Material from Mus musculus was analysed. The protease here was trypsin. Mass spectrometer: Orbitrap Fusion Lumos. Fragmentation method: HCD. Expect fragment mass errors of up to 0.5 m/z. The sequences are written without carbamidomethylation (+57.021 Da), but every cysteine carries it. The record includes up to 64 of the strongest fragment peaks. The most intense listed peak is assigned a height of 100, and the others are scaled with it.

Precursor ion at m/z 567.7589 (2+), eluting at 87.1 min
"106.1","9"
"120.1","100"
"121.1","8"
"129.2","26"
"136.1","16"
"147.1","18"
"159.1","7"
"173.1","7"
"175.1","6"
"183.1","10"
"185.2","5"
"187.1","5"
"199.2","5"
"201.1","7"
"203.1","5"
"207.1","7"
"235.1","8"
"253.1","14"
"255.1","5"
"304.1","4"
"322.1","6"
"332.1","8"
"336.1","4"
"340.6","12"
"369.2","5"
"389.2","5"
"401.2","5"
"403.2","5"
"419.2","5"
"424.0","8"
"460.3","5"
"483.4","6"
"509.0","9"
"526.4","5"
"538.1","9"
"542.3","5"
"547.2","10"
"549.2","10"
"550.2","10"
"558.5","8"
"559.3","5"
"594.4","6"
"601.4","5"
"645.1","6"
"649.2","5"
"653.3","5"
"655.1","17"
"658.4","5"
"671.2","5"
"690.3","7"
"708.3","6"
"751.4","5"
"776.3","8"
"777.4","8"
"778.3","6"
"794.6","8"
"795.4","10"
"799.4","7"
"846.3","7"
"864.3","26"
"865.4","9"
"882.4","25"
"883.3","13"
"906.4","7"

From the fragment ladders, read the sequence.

Charge 2+ and m/z 567.7589 put the neutral mass of the precursor at 1133.503 Da.

Stepping through the y ions from the C-terminus, beginning from water plus a proton (19.018):
y1 106.1: +87.1 = S
y2 253.1: +147.0 = F
y? 671.2: +418.1 = a gap (residues unknown)
y? 799.4: +128.2 = K/Q
Final y -> MH+: 335.1 = a gap (residues unknown)

b ions in order from the N-terminus, measured from a proton (1.007):
b2 173.1: +172.1 = possibly A + T, or D + G
b3 336.1: +163.0 = Y
b? 708.3: +372.2 = possibly W + W
b? 795.4: +87.1 = S
b? 882.4: +87.0 = S
Beyond the last b ion, up to the whole peptide (MH+, less water): 234.1 = possibly A + Y, or F + S, or H + P, or M(+15.99) + S

Across the two ladders, b 708.3 to the complement of y 671.2: 244.0 = possibly D + E, or F + P, or L/I + M, or M(+15.99) + P

These singly charged ions give only part of the sequence: <gap 172.1>Y(K/Q)<gap 244.0>SSFS.

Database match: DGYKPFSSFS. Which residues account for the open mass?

172.1 = DG (calculated 172.048)
244.0 = PF (calculated 244.121)
Total: 1133.503 Da calculated, 1133.503 Da from the precursor.

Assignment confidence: almost certain
Explained peaks: y(1) at 106.1 | immonium F at 120.1 | immonium Y at 136.1 | b(2) at 173.1 | y(2)-18 at 235.1 | y(2) at 253.1 | y(3)-18 at 322.1 | b(3) at 336.1 | y(6)-18 at 653.3 | y(6) at 671.2 | b(6)-18 at 690.3 | b(6) at 708.3 | b(7) at 795.4 | y(7) at 799.4 | b(8)-18 at 864.3 | b(8) at 882.4 | b(8) 13C at 883.3